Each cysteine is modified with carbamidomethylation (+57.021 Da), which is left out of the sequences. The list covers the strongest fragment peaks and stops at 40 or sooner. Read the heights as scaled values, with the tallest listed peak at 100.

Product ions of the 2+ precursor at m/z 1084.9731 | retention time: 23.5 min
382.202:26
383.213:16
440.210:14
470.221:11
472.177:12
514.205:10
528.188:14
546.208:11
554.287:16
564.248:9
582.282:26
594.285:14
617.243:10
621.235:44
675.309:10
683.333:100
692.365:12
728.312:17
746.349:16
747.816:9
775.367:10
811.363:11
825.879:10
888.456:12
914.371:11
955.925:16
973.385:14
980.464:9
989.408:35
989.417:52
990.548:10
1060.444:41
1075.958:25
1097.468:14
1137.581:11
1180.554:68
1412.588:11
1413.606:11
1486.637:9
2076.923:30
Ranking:
- AAPAAAETPAEEAPAAETEEGEG: fairly high
PTMs: none
Formula: C89H137N23O40
Calculated monoisotopic mass: 2167.9393 Da
Error: -3.5 ppm
Backbone bonds with an ion: 7 of 22
Termini: one end was not made by the enzyme
Stretches of unproven order: A1-A5, A6-E7, P9-E11, P14-E17, T18-G23
Fragment annotation: 621.235: y6, 989.408: y10, 1060.444: y11 +A, 1486.637: y15, 382.202: b5, 582.282: b7 +AE, 683.333: b8 +T, 980.464: b11 +PAE, 1180.554: b13 +EA, 1075.958: precursor-H2O^2, 440.210: internal-PAAAE, 470.221: internal-PAAET

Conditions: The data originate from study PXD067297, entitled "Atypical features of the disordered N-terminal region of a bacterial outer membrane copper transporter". The origin of the sample is Caulobacter vibrioides NA1000. The sample: strain: NA1000; medium: PYE. The peptides come from proteins digested with trypsin. Acquired on timsTOF Pro.